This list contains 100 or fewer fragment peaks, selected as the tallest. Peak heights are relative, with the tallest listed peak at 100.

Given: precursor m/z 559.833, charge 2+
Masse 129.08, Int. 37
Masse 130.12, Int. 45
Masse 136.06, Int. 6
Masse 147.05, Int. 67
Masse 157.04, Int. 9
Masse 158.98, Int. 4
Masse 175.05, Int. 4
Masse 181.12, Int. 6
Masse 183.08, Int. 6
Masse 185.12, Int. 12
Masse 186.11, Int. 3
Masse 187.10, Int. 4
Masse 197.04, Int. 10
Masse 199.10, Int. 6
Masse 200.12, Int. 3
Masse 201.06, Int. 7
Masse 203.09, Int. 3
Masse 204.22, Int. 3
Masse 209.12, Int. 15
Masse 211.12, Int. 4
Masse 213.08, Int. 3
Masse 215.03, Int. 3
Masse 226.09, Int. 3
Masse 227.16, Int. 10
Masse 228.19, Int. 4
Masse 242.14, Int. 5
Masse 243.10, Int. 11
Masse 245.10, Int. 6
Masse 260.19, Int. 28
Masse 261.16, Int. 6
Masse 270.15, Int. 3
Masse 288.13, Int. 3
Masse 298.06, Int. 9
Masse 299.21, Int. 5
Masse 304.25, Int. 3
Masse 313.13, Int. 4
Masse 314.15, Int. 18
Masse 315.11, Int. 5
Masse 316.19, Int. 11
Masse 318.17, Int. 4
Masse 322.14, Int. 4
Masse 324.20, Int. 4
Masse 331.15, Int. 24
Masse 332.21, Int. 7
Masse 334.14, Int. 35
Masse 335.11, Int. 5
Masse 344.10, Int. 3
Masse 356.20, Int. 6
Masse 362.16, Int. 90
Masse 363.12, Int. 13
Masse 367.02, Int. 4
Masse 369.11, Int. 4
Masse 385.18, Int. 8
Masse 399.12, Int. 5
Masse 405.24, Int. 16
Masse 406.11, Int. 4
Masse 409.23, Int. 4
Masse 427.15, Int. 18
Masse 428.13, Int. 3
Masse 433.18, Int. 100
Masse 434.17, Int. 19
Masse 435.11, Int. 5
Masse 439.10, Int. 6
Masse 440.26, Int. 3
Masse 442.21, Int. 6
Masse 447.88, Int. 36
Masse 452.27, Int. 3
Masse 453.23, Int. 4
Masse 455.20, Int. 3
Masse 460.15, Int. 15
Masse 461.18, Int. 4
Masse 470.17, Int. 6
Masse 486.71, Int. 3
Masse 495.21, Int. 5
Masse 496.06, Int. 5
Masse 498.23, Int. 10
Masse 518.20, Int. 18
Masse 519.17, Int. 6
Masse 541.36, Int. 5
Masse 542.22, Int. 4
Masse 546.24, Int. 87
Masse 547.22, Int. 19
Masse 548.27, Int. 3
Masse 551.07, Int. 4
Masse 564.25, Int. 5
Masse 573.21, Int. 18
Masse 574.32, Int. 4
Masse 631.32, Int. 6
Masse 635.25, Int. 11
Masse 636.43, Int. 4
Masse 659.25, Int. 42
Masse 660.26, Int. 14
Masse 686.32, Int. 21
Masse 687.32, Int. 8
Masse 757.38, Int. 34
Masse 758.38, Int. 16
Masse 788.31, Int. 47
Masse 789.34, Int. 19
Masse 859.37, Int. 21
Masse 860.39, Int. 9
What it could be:
- [Ammonia-loss]-QLHALLEALK, 99%
PTMs: ammonia loss on the N-terminus
Elemental formula: C52H87N13O14
Theoretical neutral mass: 1117.6495 Da
Explained intensity: 69%
Bonds covered: 8 of 9
From protein: Laminin subunit beta-2 (Lamb2, P15800)
Location: 1665-1674
Peak annotations: 147.05 -> y1 | 260.19 -> y2 | 331.15 -> y3 | 460.15 -> y4 | 573.21 -> y5 | 686.32 -> y6 | 757.38 -> y7 | 447.88 -> y8++ | 362.16 -> b3 | 433.18 -> b4 | 546.24 -> b5 | 659.25 -> b6 | 788.31 -> b7 | 859.37 -> b8 | 129.08 -> y1-H2O | 242.14 -> y2-H2O | 243.10 -> y2-NH3 | 313.13 -> y3-H2O | 314.15 -> y3-NH3 | 442.21 -> y4-H2O | 344.10 -> b3-H2O | 197.04 -> a2 | 334.14 -> a3 | 518.20 -> a5 | 363.12 -> b3 iso1 | 434.17 -> b4 iso1 | 461.18 -> y4 iso1 | 547.22 -> b5 iso1 | 574.32 -> y5 iso1 | 660.26 -> b6 iso1 | 687.32 -> y6 iso1 | 758.38 -> y7 iso1 | 789.34 -> b7 iso1 | 860.39 -> b8 iso1

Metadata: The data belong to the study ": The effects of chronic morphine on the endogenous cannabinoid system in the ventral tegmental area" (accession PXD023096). Derived from Rattus norvegicus. Sample details: strain: Sprague Dawley; material: ventral tegmental area tissue; extract: RIPA lysate, SDS-PAGE in-gel trypsin digest. Data were collected on Orbitrap Fusion Lumos. Fragment masses are of low resolution, good to about 0.5 m/z.